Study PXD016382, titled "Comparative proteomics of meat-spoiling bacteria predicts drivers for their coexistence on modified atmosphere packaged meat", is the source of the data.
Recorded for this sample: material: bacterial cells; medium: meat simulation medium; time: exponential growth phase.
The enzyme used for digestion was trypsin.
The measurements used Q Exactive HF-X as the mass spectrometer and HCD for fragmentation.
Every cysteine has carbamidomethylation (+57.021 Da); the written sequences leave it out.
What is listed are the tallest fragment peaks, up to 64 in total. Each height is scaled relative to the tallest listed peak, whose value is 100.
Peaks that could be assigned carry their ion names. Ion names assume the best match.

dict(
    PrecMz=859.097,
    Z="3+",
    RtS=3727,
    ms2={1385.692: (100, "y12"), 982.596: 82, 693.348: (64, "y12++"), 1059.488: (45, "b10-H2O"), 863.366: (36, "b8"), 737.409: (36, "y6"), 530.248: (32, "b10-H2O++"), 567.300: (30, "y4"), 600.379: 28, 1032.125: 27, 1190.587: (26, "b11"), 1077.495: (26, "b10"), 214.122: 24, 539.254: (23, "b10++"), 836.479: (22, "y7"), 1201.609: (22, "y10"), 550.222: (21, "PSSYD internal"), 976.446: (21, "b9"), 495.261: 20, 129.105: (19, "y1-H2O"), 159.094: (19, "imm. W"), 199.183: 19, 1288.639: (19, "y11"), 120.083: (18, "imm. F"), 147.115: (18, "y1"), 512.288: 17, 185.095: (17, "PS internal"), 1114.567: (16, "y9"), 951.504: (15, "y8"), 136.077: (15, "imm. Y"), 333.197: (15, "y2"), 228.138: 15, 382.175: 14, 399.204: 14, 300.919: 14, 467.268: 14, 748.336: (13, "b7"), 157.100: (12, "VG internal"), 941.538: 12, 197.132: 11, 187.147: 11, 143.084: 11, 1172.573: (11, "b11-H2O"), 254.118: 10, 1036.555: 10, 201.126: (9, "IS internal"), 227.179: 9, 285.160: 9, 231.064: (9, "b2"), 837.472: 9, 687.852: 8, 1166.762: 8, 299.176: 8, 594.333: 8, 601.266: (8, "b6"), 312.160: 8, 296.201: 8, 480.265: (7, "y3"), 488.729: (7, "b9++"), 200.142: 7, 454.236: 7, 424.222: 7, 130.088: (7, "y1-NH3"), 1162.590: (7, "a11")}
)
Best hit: DDGGKQFDITLPSSYDVGISFWK
ID confidence: 0.99
Runners-up: none close
Modifications: none; Calculated monoisotopic mass: 2574.2278 Da; Cleavages seen: 17 of 22; Source protein: N-acetyltransferase (BTBSAS_280016, A0A1D2K1M5); Protein's organism: Brochothrix thermosphacta; Precursor neutral mass: 2574.269 Da